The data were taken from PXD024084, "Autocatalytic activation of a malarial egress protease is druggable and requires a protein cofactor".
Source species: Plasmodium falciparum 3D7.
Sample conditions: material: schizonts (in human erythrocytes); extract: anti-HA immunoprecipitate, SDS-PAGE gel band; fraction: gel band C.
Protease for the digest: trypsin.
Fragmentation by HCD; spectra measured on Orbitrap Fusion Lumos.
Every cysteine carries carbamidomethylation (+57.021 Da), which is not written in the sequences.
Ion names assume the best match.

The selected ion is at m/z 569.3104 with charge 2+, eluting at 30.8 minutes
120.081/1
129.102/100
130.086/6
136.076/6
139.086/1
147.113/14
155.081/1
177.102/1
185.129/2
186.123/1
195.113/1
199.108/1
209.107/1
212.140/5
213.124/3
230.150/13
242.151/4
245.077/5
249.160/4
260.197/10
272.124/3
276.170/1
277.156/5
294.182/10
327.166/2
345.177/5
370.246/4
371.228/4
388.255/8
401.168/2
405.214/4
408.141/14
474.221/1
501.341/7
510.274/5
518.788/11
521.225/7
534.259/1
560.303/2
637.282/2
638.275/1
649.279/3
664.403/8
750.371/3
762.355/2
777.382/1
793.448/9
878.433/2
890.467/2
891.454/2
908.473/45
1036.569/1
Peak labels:
147.113 → y1
260.197 → y2
388.255 → y3
501.341 → y4
664.403 → y5
793.448 → y6
908.473 → y7
1036.569 → y8
518.788 → y8^2+
230.150 → b2
345.177 → b3
474.221 → b4
637.282 → b5
750.371 → b6
878.433 → b7
129.102 → y1-H2O
130.086 → y1-NH3
370.246 → y3-H2O
371.228 → y3-NH3
890.467 → y7-H2O
891.454 → y7-NH3
510.274 → y8-NH3^2+
212.140 → b2-H2O
213.124 → b2-NH3
327.166 → b3-H2O
560.303 → precursor-H2O^2+
242.151 → int(LQ)
245.077 → int(DE)
249.160 → int(YL-CO)
277.156 → int(YL)
405.214 → int(YLQ)
408.141 → int(DEY)
521.225 → int(DEYL)
534.259 → int(EYLQ)
136.076 → imm Y
Candidates:
1. TKDEYLQLK (prob. 99%)
Modified residues: none | Error: -1.3 ppm | Bonds covered: 8 of 8 | Species: Plasmodium falciparum | Neutral mass: 1136.606 Da | Stretches of unproven order: none